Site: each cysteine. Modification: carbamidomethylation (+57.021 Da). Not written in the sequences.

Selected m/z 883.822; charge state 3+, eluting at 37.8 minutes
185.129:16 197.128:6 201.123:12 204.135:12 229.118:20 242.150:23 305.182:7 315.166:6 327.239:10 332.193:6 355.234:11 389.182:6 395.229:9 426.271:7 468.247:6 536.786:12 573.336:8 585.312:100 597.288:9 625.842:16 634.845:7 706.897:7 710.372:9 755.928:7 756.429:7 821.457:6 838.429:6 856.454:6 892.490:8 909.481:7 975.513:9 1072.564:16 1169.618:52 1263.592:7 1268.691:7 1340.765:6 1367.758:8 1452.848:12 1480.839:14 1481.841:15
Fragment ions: none
Peptide: none found

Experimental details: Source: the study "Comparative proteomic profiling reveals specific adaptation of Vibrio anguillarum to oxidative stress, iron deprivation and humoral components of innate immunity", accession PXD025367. The sample was obtained from Vibrio anguillarum. The sample was digested using trypsin. The fragmentation method was HCD, and the measurements were made on Q Exactive.